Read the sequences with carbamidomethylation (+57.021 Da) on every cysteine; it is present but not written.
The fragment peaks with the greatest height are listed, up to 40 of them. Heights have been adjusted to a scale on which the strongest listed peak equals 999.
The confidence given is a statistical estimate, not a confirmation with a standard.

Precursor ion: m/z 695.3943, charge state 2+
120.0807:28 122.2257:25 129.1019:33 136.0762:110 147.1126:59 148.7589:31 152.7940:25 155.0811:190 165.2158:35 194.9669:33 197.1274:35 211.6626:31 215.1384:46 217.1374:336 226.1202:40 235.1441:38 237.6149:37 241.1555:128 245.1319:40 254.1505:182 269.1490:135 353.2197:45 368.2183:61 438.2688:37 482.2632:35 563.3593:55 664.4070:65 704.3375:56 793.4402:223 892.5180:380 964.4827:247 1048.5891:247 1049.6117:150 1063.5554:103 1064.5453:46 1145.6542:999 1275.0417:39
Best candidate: MIPGVVETGLFVK (confidence 0.99)
Chemical formula: C65H108N14O17S
Theoretical neutral mass: 1388.7738 Da
Mass error: +0.2 ppm
Share of listed intensity explained: 66%
Cleavages seen: 7 of 12
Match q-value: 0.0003
Identified fragments: imm(F) 120.08, y1-H2O 129.10, y1 147.11, internal PG 155.08, a2 217.14, b2 245.13, internal PGV 254.15, internal PGVV 353.22, internal PGVVE 482.26, y5 563.36, y6 664.41, y7 793.44, y8 892.52, y10 1048.59, y11 1145.65

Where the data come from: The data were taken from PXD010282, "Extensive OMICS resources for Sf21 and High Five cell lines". Species listed for the study: Spodoptera frugiperda and Trichoplusia ni. Recorded for this sample: strain: High Five; material: cells; extract: tryptic peptides, high pH reversed-phase prefractionated; method: MaxQuant Andromeda peak list, HCD FTMS. Protein digestion was performed with trypsin. Peaks come from MaxQuant's processed lists, in which most multiply charged fragments are given as 1+.